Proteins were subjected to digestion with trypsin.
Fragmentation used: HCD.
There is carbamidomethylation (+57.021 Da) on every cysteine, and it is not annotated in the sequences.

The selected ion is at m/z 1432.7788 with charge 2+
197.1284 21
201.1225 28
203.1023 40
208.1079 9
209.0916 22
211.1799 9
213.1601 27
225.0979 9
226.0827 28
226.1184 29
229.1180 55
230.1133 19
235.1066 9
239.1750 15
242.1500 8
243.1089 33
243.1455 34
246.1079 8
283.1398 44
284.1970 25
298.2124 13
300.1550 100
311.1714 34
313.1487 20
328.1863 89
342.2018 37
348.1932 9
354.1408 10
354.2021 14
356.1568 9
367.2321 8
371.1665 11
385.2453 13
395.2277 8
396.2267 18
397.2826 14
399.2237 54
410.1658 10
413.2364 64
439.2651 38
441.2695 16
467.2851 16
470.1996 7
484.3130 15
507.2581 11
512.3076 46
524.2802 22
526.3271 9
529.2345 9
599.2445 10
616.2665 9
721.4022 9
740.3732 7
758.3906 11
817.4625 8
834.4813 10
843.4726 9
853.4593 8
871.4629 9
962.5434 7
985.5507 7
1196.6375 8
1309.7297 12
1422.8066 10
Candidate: VLDLAIPVNKPGQLQSFLLSGTQNQPS (toss-up)
Labelled peaks: y_2 at 203.1023; b_2 at 213.1601; b_3 at 328.1863; b_4 at 441.2695; b_5 at 512.3076; y_3-H2O at 313.1487; a_5 at 484.3130